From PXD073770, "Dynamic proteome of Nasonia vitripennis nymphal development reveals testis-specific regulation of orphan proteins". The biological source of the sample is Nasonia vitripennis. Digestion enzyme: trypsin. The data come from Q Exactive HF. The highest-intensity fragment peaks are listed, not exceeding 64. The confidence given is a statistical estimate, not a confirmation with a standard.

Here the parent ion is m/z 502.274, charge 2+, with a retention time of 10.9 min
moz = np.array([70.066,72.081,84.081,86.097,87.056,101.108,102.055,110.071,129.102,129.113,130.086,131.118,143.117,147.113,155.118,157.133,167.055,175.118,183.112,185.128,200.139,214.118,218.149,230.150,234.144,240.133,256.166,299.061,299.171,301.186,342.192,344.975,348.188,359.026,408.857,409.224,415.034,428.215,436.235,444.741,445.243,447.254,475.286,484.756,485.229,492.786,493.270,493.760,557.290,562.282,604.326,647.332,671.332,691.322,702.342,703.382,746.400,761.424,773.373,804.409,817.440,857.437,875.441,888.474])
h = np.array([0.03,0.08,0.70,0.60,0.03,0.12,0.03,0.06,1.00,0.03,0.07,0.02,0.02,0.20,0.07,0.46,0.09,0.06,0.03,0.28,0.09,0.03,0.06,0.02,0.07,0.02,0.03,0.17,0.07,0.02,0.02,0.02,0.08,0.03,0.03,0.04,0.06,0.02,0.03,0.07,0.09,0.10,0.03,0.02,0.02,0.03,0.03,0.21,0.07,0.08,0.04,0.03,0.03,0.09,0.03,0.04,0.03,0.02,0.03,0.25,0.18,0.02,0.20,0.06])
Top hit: KALEDVNSK
Chance of being right: 99%
Other contenders: n/a
Elemental formula: C42H74N12O16
Theoretical neutral mass: 1002.5346 Da
Bonds covered: 8 of 8
Species: Nasonia vitripennis
Order taken from the database: none
Matched peaks: y1-H2O (129.102); imm(K-NH3) (84.081); imm(L/I) (86.097); y7 (804.409); precursor-NH3++ (493.760); y8 (875.441); y1 (147.113); a1 (101.108); y4 (447.254); b2 (200.139); y6 (691.322); y5 (562.282); imm(V) (72.081); y3 (348.188); y1-NH3 (130.086); y2 (234.144); b5 (557.290); b2-NH3 (183.112); precursor-H2O++ (493.270); imm(E) (102.055); imm(N) (87.056); b8 (857.437)
Apparently also in the isolation window: IANVEKEAK, charge 2, m/z 501.28; its peaks: b2 (185.128); y2 (218.149); b3 (299.171); y4 (475.286); y5 (604.326); y7 (817.440); y8 (888.474)